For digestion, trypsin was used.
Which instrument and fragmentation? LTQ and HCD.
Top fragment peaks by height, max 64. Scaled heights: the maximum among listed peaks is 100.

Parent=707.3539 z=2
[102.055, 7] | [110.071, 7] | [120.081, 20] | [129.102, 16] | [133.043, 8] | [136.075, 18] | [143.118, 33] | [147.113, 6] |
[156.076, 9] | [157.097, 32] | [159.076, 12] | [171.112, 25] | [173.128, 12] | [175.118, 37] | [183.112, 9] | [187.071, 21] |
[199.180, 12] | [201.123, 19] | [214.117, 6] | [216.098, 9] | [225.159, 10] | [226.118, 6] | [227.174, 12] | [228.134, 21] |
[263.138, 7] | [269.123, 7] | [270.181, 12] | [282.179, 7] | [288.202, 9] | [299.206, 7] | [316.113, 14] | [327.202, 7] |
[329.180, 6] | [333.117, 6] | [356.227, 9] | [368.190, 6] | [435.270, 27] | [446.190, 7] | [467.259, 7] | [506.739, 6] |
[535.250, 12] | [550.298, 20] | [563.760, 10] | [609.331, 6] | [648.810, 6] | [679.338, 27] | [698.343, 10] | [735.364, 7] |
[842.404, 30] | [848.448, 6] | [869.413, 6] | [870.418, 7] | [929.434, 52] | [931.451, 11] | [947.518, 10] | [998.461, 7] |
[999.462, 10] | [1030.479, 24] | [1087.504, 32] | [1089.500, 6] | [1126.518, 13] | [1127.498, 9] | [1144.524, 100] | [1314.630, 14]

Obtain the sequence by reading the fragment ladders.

The neutral mass is 1412.693 Da for the 2+ precursor at m/z 707.3539.

Start at 19.018 (water plus a proton) and follow the y series from the C-terminus:
y1 175.118: +156.100 = R
y2 288.202: +113.084 = L/I
y3 435.270: +147.068 = F
y4 550.298: +115.028 = D
y5 679.338: +129.040 = E
y6 842.404: +163.066 = Y
y7 929.434: +87.030 = S
y8 1030.479: +101.045 = T
y9 1087.504: +57.025 = G
y10 1144.524: +57.020 = G
y12 1314.630: +170.106 = a gap that may be A + V, or G + L/I (this step gives no order)
What remains between the final y ion and the whole peptide (MH+)? 99.07 = V

b ladder, starting at 1.007 for a proton, read from the N-terminus:
b 157.097: +156.090 = a gap that may be R, or G + V (this step gives no order)
b 270.181: +113.084 = L/I
b 327.202: +57.021 = G
b 735.364: +408.162 = a gap (residues unknown)

b 157.097 plus y 1314.630 differs from the neutral mass plus two protons by 57.02 = G

Assigned peptide VGLGGTSYEDFIR, theoretical mass 1412.694 Da. The masses do not tell L from I, so that choice is not read from the ladders.

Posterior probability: 0.99
Annotation: 175.12 [y1] | 288.20 [y2] | 435.27 [y3] | 550.30 [y4] | 679.34 [y5] | 842.40 [y6] | 929.43 [y7] | 1030.48 [y8] | 1087.50 [y9] | 1144.52 [y10] | 1314.63 [y12] | 157.10 [b2] | 270.18 [b3] | 327.20 [b4] | 735.36 [b8] | 506.74 [y8-H2O++] | 535.25 [y9-H2O++] | 1127.50 [y10-NH3] | 563.76 [y10-H2O++] | 648.81 [y12-H2O++] | 467.26 [b6-H2O] | 129.10 [a2] | 299.21 [a4] | 698.34 [precursor-H2O++] | 143.12 [int GL-CO] | 159.08 [int GT] | 171.11 [int GL] | 216.10 [int GGT] | 228.13 [int GLG] | 329.18 [int LGGT] | 102.06 [imm E] | 120.08 [imm F] | 136.08 [imm Y]